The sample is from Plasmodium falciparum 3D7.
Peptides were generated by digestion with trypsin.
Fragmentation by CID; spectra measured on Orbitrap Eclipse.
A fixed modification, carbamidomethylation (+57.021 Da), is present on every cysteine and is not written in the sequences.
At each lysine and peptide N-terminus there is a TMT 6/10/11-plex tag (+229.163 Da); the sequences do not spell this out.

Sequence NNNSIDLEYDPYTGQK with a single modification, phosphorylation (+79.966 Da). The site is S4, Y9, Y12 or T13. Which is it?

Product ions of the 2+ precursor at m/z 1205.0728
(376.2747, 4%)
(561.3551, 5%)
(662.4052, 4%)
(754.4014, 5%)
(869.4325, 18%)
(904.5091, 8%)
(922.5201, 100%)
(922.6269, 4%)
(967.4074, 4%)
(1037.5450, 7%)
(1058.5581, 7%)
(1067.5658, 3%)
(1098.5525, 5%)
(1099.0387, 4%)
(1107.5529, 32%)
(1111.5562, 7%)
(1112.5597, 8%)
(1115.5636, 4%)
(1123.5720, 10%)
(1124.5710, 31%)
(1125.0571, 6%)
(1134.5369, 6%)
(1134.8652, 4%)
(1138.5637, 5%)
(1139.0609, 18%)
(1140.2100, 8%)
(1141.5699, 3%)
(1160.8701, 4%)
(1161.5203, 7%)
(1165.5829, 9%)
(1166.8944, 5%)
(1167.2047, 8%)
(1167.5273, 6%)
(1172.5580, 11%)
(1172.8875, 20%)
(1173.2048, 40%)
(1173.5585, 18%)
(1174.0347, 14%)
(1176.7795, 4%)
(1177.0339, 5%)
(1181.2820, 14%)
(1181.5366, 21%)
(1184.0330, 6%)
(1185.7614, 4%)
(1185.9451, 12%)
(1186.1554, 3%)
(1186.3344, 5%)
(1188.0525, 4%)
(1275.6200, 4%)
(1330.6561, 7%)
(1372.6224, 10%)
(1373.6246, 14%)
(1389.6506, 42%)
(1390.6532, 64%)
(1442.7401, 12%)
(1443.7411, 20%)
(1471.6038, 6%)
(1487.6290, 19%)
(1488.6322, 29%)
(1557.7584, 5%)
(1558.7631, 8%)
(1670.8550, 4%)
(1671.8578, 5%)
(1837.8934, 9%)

When tested against b6 at 967.4074, y10 at 1442.7401 and y11 at 1557.7584, the placement at S4 holds and the placement at Y9 does not. For y6 at 922.5201, y10 at 1442.7401 and b10 at 1487.6290, S4 gives a match and placement on Y12 gives none. Supporting ion data: y6 at 922.5201, y10 at 1442.7401 and b10 at 1487.6290. Fit: S4, not T13. The position is S4, as in NNNS[+79.9663]IDLEYDPYTGQK.

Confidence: 0.99
Peak identities: {"376.2747": "y1", "561.3551": "y3", "662.4052": "y4", "754.4014": "b5-H3PO4", "869.4325": "b6-H3PO4", "904.5091": "y6-H2O", "922.5201": "y6", "967.4074": "b6", "1037.5450": "y7", "1111.5562": "b8-H3PO4", "1112.5597": "b8-H3PO4 isotope", "1389.6506": "b10-H3PO4", "1390.6532": "b10-H3PO4 isotope", "1442.7401": "y10", "1443.7411": "y10 isotope", "1487.6290": "b10", "1488.6322": "b10 isotope", "1557.7584": "y11", "1558.7631": "y11 isotope", "1670.8550": "y12", "1671.8578": "y12 isotope"}